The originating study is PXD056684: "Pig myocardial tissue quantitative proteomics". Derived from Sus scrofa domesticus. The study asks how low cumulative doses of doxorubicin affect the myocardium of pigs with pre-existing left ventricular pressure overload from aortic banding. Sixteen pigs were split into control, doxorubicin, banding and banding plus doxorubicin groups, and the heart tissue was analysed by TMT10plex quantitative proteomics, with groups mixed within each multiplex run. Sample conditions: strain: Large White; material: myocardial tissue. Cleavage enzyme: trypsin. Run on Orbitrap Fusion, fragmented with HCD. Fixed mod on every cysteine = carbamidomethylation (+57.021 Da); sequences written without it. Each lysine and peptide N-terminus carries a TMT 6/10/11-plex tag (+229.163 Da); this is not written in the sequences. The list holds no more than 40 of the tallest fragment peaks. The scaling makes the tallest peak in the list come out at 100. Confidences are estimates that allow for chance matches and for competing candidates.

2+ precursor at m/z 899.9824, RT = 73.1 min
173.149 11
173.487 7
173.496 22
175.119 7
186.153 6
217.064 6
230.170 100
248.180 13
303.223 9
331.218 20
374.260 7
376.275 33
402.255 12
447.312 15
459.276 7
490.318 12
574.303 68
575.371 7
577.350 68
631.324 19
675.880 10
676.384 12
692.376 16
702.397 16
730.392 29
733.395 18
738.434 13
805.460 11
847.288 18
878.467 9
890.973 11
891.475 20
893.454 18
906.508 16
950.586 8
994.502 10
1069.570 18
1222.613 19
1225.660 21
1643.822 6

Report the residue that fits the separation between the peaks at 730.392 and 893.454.
Difference 163.062, in line with tyrosine (Y) (residue mass 163.063).

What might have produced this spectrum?
TAGDGVYTLDSNK 99%

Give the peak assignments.
230.170 tag ion, 303.223 a1+, 331.218 b1+, 374.260 a2+, 376.275 y1+, 402.255 b2+, 459.276 b3+, 490.318 y2+, 574.303 b4+, 577.350 y3+, 631.324 b5+, 692.376 y4+, 702.397 a6+, 730.392 b6+, 805.460 y5+, 890.973 parent-H2O++, 891.475 parent-NH3++, 893.454 b7+, 906.508 y6+, 994.502 b8+, 1069.570 y7+, 1222.613 b10+, 1225.660 y9+

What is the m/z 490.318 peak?
The peak at m/z 490.318 is y2+: the last 2 residues (NK), charge 1+.

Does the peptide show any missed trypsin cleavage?
Zero missed sites.